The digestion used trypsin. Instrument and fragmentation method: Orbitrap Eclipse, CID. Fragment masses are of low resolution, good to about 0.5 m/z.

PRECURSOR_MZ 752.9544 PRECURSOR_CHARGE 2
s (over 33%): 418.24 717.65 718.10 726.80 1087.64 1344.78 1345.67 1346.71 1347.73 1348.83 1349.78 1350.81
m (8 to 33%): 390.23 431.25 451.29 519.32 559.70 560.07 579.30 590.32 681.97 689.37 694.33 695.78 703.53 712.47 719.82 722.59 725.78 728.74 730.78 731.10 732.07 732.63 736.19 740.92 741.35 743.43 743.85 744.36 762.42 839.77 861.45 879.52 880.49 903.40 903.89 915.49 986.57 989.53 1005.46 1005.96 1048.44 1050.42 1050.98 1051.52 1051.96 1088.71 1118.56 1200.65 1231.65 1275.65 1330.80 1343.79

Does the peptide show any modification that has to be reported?
Yes, it bears a TMTpro tag on the N-terminus.

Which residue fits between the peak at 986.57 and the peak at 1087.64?
Peak-to-peak difference 101.07; matches threonine (T), residue mass 101.05.

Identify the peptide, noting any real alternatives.
* (tmtpro)-ITATAVQELVR (very high)

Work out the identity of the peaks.
a1	390.23
b1	418.24
b2	519.32
b3	590.32
y6	743.43
p-H2O++	743.85
b5	762.42
b6	861.45
y8	915.49
y9	986.57
b7	989.53
y10	1087.64
y10 13C	1088.71
b8	1118.56
b9	1231.65
b10	1330.80

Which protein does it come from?
UL36 very large tegument protein (KY5_6700, A0A291QJH9), residues 339 to 349.

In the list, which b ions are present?
b1, b2, b3, b5, b6, b7, b8, b9 and b10.

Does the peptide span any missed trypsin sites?
It has none.